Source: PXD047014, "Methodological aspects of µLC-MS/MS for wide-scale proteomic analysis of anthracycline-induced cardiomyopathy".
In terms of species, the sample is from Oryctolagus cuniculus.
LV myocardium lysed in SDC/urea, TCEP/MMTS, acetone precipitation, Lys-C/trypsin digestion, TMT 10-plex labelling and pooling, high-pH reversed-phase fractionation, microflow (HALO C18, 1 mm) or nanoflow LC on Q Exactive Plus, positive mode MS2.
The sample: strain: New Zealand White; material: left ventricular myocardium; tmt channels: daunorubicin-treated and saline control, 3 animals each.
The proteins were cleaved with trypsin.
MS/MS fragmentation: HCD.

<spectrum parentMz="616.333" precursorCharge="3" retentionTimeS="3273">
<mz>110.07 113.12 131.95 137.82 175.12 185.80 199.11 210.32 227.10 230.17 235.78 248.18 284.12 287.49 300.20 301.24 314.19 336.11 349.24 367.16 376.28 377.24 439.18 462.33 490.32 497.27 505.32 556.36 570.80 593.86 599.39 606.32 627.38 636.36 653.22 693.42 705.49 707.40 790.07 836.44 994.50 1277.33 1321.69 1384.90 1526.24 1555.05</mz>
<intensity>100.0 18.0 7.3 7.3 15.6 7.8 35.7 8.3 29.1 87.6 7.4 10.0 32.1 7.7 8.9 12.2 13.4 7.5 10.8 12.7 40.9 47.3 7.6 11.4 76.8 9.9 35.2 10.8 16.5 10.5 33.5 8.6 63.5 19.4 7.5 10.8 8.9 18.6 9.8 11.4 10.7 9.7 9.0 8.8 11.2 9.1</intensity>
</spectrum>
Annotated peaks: {"376.28": "y1 +K[+229.1629]", "505.32": "y2 +E", "636.36": "y3 +M", "707.40": "y4 +A", "836.44": "y5 +E", "994.50": "y7 +GT", "377.24": "b1 +[+229.1629]-F", "490.32": "b2 +L", "627.38": "b3 +H", "314.19": "b3²⁺", "570.80": "b8²⁺", "606.32": "b9²⁺ +A", "497.27": "b7-H2O²⁺", "349.24": "a1", "462.33": "a2", "599.39": "a3", "199.11": "int PE-CO", "227.10": "int PE", "284.12": "int PEG", "110.07": "imm(H)", "230.17": "whole tag"}
Candidate: [+229.1629]-FLHPEGTEAMEK[+229.1629]
Estimated confidence: 99%
Lower-ranked matches: none close
PTMs: a TMT 6/10/11-plex tag on the N-terminus and a TMT 6/10/11-plex tag on K12; Elemental formula: C77[13C]8H133N17[15N]2O24S; Calculated monoisotopic mass: 1845.9701 Da; Backbone bonds with an ion: 9 of 11; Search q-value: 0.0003; Organism: Oryctolagus cuniculus; Order not shown by the fragments: P4-E5, G6-T7